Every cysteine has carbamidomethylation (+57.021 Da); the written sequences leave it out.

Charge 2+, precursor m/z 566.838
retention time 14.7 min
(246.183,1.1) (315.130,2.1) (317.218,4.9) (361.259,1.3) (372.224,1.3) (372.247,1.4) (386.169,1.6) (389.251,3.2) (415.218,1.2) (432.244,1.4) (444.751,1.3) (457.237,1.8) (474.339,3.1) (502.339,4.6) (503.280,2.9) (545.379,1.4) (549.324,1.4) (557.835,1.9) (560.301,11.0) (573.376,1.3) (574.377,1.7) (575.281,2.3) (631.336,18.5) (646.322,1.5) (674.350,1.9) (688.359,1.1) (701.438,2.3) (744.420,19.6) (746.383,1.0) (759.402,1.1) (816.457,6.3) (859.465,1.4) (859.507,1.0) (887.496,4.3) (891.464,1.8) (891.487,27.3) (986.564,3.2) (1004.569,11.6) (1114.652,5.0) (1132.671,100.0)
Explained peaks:
mz,ion
246.183,y2
317.218,y3
432.244,y4
503.280,y5
560.301,y6
631.336,y7
744.420,y8
891.487,y9
1004.569,y10
389.251,b3
502.339,b4
573.376,b5
701.438,b7
816.457,b8
887.496,b9
986.564,b10
415.218,y4-NH3
372.224,b3-NH3
361.259,a3
474.339,a4
545.379,a5
557.835,parent-H2O^2
1132.671,parent
315.130,int. AGAD
Assignment: KLFLAGADAVK
Chance of being right: 99%
Molecular formula: C53H89N13O14 | Backbone bonds with an ion: 10 of 10 | From protein: 3-methyl-2-oxobutanoate hydroxymethyltransferase (panB, B2UME9) | Taxon: Akkermansia muciniphila | Neutral mass: 1131.661 Da | Residues whose order the peaks leave open: none

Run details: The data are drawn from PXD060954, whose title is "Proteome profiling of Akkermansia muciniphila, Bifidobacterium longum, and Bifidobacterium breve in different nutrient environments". Sampled organism(s): Akkermansia muciniphila ATCC BAA-835. The sample: strain: ATCC BAA-835; treatment: monoculture; medium: BHI base medium; material: cell pellet; time: 24 h. The proteins had been digested by trypsin. The mass spectrometer used for acquisition was timsTOF Pro.